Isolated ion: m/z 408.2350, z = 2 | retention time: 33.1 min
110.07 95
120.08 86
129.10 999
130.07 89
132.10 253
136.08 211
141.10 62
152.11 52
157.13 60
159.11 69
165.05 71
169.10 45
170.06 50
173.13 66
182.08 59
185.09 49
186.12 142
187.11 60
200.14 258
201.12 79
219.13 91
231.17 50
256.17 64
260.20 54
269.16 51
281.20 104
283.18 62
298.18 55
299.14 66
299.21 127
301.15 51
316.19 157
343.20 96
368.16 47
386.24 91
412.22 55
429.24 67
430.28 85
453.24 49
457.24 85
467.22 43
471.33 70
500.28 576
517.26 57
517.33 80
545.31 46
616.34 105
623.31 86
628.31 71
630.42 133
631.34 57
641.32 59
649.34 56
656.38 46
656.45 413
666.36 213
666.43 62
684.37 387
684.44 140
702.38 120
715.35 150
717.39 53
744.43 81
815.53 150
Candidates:
#1 AKVSGGPSL: 99%
PTMs: none; Formula: C35H62N10O12; Monoisotopic mass: 814.4549 Da; Share of listed intensity explained: 37%; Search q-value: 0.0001; Protein: Eukaryotic translation initiation factor 3 subunit L (EIF3L, Q9Y262); Neutral mass: 814.455 Da; Order not shown by the fragments: none
Annotation:
y1	132.10
b2	200.14
y2-H2O	201.12
y2	219.13
b3-H2O	281.20
y3-H2O	298.18
int. SGGP	299.14
b3	299.21
int. VSGG	301.15
y3	316.19
b4	386.24
y5-H2O	412.22
b6	500.28
y6	517.26
y7	616.34
a8	656.38
b8-H2O	666.36
b8	684.37
y8	744.43

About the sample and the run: organism=Homo sapiens. Sample conditions: material: primary tumor tissue (colon); clinical group: colorectal adenocarcinoma; extract: HLA class I peptides (W6/32 immunoprecipitation). The analysis was done without digesting the sample with a protease. Mass spectrometer used: Orbitrap Ascend.